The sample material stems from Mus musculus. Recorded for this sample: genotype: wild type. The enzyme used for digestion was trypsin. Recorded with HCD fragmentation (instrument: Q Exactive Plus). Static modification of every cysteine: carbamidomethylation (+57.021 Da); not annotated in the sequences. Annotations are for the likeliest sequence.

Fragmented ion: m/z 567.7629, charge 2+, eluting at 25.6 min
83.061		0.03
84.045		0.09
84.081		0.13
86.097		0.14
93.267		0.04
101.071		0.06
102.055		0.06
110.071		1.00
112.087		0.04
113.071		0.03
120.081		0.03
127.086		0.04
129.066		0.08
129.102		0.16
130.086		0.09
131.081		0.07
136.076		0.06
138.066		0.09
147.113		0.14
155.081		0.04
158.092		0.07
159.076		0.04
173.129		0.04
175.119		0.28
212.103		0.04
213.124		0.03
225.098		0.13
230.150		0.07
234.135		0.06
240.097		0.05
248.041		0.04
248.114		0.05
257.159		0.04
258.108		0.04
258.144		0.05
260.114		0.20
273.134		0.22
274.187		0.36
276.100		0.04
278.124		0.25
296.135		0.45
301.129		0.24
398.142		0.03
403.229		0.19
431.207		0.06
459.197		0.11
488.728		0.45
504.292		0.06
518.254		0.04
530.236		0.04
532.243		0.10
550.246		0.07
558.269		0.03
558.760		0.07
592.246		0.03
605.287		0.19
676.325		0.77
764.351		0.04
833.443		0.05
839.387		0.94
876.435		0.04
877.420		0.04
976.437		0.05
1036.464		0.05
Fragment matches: 175.12 is y1 +R, 274.19 is y2 +V, 403.23 is y3 +E, 518.25 is y4 +D, 605.29 is y5 +S, 676.33 is y6 +A, 839.39 is y7 +Y, 488.73 is y8(2+) +H, 532.24 is y9(2+) +S, 159.08 is b2 +AS, 296.14 is b3 +H, 459.20 is b4 +Y, 530.24 is b5 +A, 158.09 is y1-NH3, 257.16 is y2-NH3, 278.12 is b3-H2O, 131.08 is a2, 431.21 is a4, 558.76 is precursor-H2O(2+), 225.10 is int. SH, 273.13 is int. HY-CO, 301.13 is int. HY, 84.05 is immonium E-H2O, 102.06 is immonium E, 110.07 is immonium H, 112.09 is immonium R-NH3, 136.08 is immonium Y
Assignment: ASHYASDEVR
Match probability: 99%
Competing matches: none close
PTMs: none | Chemical formula: C47H71N15O18 | Error: +1.0 ppm | Backbone bonds with an ion: 9 of 9 | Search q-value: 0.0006 | Protein match: Spectrin alpha chain, non-erythrocytic 1 (Sptan1, P16546) | Position in protein: 430-439 | Precursor neutral mass: 1133.511 Da | Cleavage: one end was not made by the enzyme | Residues whose order the peaks leave open: none